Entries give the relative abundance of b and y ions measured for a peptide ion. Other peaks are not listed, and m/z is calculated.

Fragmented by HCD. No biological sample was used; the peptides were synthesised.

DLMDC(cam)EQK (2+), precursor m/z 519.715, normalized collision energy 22
147.113	40 <y1>
229.118	460 <b2>
275.171	30 <y2>
360.159	40 <b3>
404.214	20 <y3>
405.660	260 <y6^2+>
462.202	40 <y7^2+>
475.186	20 <b4>
564.245	90 <y4>
679.272	490 <y5>
810.312	999 <y6>
892.318	20 <b7>

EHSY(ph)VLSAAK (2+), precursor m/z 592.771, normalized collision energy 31
147.113	490 <y1>
218.150	370 <y2>
267.109	639 <b2>
289.187	190 <y3>
354.141	60 <b3>
376.219	310 <y4>
448.681	40 <b7^2+>
489.303	190 <y5>
528.250	569 <y9^2+>
588.372	140 <y6>
597.170	60 <b4>
696.239	100 <b5>
809.323	90 <b6>
831.401	200 <y7>
896.355	40 <b7>
918.433	999 <y8>
967.392	50 <b8>
1038.429	70 <b9>
1055.492	30 <y9>

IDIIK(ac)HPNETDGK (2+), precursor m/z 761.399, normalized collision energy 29
147.113	90 <y1>
204.134	370 <y2>
229.118	150 <b2>
319.161	110 <y3>
342.202	380 <b3>
420.209	120 <y4>
455.286	90 <b4>
534.259	170 <y9^2+>
549.251	20 <y5>
590.801	250 <y10^2+>
625.392	150 <b5>
647.344	460 <y11^2+>
663.294	100 <y6>
704.857	230 <y12^2+>
760.347	999 <y7>
762.451	350 <b6>
897.406	619 <y8>
1067.512	519 <y9>
1102.589	40 <b9>
1180.596	200 <y10>
1318.664	220 <b11>
1375.685	50 <b12>

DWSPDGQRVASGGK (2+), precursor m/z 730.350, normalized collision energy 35
147.113	140 <y1>
204.134	160 <y2>
261.156	190 <y3>
302.114	659 <b2>
348.188	230 <y4>
389.146	100 <b3>
419.225	110 <y5>
430.241	330 <y9^2+>
487.754	70 <y10^2+>
518.293	70 <y6>
536.281	999 <y11^2+>
579.797	689 <y12^2+>
672.836	130 <y13^2+>
674.394	70 <y7>
802.453	40 <y8>
859.474	539 <y9>
942.406	40 <b8>
974.501	200 <y10>
1041.475	30 <b9>
1071.554	949 <y11>
1112.512	30 <b10>
1158.586	350 <y12>
1199.544	20 <b11>
1256.565	20 <b12>
1313.587	30 <b13>

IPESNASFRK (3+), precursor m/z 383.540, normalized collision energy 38
147.113	90 <y1>
211.144	20 <b2>
269.161	110 <y4^2+>
303.214	150 <y2>
304.679	30 <y5^2+>
361.701	30 <y6^2+>
405.217	70 <y7^2+>
450.282	549 <y3>
537.314	849 <y4>
541.262	30 <b5>
608.352	470 <y5>
722.394	310 <y6>
809.426	999 <y7>
938.469	629 <y8>

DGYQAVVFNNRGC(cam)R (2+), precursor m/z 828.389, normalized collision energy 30
175.119	100 <y1>
336.119	60 <b3>
392.171	60 <y3>
462.217	20 <y7^2+>
464.178	50 <b4>
511.751	20 <y8^2+>
535.215	120 <b5>
548.272	20 <y4>
561.285	20 <y9^2+>
596.804	30 <y10^2+>
634.283	60 <b6>
660.833	20 <y11^2+>
662.315	20 <y5>
733.352	20 <b7>
770.875	999 <y13^2+>
776.358	20 <y6>
923.426	50 <y7>
1022.495	30 <y8>
1121.563	10 <y9>
1192.600	10 <y10>
1264.607	10 <b11>
1481.659	20 <b13>

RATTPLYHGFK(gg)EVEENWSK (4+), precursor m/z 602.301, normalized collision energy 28
147.113	130 <y1>
234.145	140 <y2>
264.150	30 <b5^2+>
314.171	20 <b8^3+>
329.193	30 <b3>
420.224	70 <y3>
430.241	210 <b4>
446.214	50 <y7^2+>
462.914	90 <b11^3+>
470.754	160 <b8^2+>
499.264	170 <b9^2+>
505.928	140 <b12^3+>
534.267	200 <y4>
535.255	110 <y12^3+>
538.951	180 <b13^3+>
572.799	170 <b10^2+>
581.965	100 <b14^3+>
624.979	50 <b15^3+>
640.378	270 <b6>
663.310	490 <y5>
693.867	200 <b11^2+>
733.849	100 <y11^2+>
758.389	509 <b12^2+>
792.352	999 <y6>
802.379	170 <y12^2+>
803.441	270 <b7>
807.923	100 <b13^2+>
872.444	40 <b14^2+>
883.910	60 <y13^2+>
891.421	290 <y7>
940.500	50 <b8>
1020.463	100 <y8>

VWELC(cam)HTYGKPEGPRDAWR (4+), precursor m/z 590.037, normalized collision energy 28
175.119	20 <y1>
286.155	140 <b2>
415.198	30 <b3>
429.222	100 <y7^2+>
432.235	20 <y3>
542.270	60 <y9^2+>
547.262	10 <y4>
557.278	60 <y14^3+>
610.622	120 <y15^3+>
634.828	70 <y11^2+>
642.637	10 <b16^3+>
648.316	210 <y16^3+>
691.330	999 <y17^3+>
716.360	90 <y12^2+>
753.357	599 <y18^3+>
766.884	100 <y13^2+>
827.888	20 <b14^2+>
835.413	80 <y14^2+>
915.429	40 <y15^2+>

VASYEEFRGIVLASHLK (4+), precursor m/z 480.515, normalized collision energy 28
147.113	30 <y1>
171.113	280 <b2>
258.145	30 <b3>
260.197	50 <y2>
278.166	30 <y5^2+>
334.708	80 <y6^2+>
384.242	40 <y7^2+>
397.256	40 <y3>
484.288	140 <y4>
491.735	20 <b8^2+>
500.284	20 <y13^3+>
520.246	30 <b9^2+>
547.346	20 <y10^2+>
554.638	100 <y14^3+>
555.325	390 <y5>
576.788	30 <b10^2+>
583.649	80 <y15^3+>
607.328	40 <y16^3+>
620.880	150 <y11^2+>
626.322	10 <b11^2+>
668.409	270 <y6>
685.401	330 <y12^2+>
749.922	999 <y13^2+>
767.477	120 <y7>
831.454	300 <y14^2+>
874.970	100 <y15^2+>
937.583	10 <y9>
982.463	60 <b8>
1039.484	20 <b9>
1152.568	40 <b10>

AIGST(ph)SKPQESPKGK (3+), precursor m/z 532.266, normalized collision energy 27
185.128	140 <b2>
204.134	20 <y2>
242.150	20 <b3>
329.182	10 <b4>
429.282	20 <y4>
435.738	30 <y8^2+>
499.785	20 <y9^2+>
516.314	10 <y5>
543.301	60 <y10^2+>
633.808	10 <y11^2+>
677.324	30 <y12^2+>
705.835	999 <y13^2+>
762.377	20 <y14^2+>
870.468	80 <y8>

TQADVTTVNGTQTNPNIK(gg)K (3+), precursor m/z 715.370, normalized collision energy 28
147.113	140 <y1>
230.114	999 <b2>
301.151	200 <b3>
357.219	120 <y5^2+>
389.251	350 <y2>
416.178	180 <b4>
502.335	80 <y3>
515.246	70 <b5>
607.828	90 <y10^2+>
664.849	140 <y11^2+>
713.430	979 <y5>
717.341	100 <b7>
764.908	90 <y13^2+>
815.431	160 <y14^2+>
816.410	60 <b8>
827.473	270 <y6>
864.966	90 <y15^2+>
922.479	100 <y16^2+>
928.521	490 <y7>
957.998	460 <y17^2+>
987.474	70 <b10>
1056.580	200 <y8>
1157.627	90 <y9>
1214.649	170 <y10>
1328.692	270 <y11>

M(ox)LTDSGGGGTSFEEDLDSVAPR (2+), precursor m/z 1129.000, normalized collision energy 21
175.119	30 <y1>
261.127	110 <b2>
272.172	749 <y2>
343.209	999 <y3>
362.174	90 <b3>
442.277	40 <y4>
477.201	160 <b4>
529.309	290 <y5>
564.233	140 <b5>
621.255	60 <b6>
644.336	220 <y6>
678.276	60 <b7>
735.298	50 <b8>
757.420	150 <y7>
792.319	50 <b9>
872.447	170 <y8>
893.367	170 <b10>
948.416	50 <y19^2+>
998.940	400 <y20^2+>
1001.490	220 <y9>
1130.532	290 <y10>
1256.510	50 <b13>
1277.601	190 <y11>
1364.633	330 <y12>
1385.553	50 <b14>
1465.681	90 <y13>
1500.579	110 <b15>
1613.664	110 <b16>
1636.745	210 <y16>
1693.766	280 <y17>
1728.691	200 <b17>
1914.791	260 <b19>
1985.828	230 <b20>
1996.873	40 <y20>

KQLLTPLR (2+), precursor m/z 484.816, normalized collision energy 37
175.119	330 <y1>
257.161	80 <b2>
288.203	10 <y2>
370.245	50 <b3>
385.256	250 <y3>
483.329	20 <b4>
486.303	250 <y4>
584.377	20 <b5>
599.388	490 <y5>
712.472	999 <y6>
840.530	460 <y7>

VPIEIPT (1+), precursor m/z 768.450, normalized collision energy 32
197.128	120 <b2>
217.118	210 <y2>
310.213	90 <b3>
330.202	50 <y3>
439.255	999 <b4>
459.245	70 <y4>
552.339	330 <b5>
669.382	20 <y6>